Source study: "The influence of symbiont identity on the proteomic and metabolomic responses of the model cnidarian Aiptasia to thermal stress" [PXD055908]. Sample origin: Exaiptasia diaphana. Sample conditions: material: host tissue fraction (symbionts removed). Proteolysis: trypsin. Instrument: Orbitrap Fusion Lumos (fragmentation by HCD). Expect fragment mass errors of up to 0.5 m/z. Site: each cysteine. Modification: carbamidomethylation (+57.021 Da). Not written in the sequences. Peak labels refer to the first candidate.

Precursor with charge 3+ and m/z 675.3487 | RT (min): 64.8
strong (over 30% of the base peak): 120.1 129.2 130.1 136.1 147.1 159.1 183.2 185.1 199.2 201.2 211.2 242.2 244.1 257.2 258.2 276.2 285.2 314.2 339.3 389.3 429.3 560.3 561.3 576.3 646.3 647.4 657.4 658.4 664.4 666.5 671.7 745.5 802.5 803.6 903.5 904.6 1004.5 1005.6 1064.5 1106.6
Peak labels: 147.1 (y1 +K), 276.2 (y2 +E), 389.3 (y3 +L), 560.3 (y5 +GN), 802.5 (y7 +EL), 903.5 (y8 +T), 1004.5 (y9 +T), 671.7 (y12(2+) +PLQ), 745.5 (y13(2+) +F), 159.1 (b2 +GT), 242.2 (b3-H2O), 664.4 (b6-H2O), 120.1 (immonium F), 803.6 (y7+i), 904.6 (y8+i), 1005.6 (y9+i)
ID: GTTFQFPLQTTELGNLEK
How sure: confident
Theoretical neutral mass: 2023.0262 Da
Mass error: -1.0 ppm
Intensity explained: 47%
Bonds covered: 10 of 17
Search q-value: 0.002
Protein: PLAT domain-containing protein (A0A913YSR0)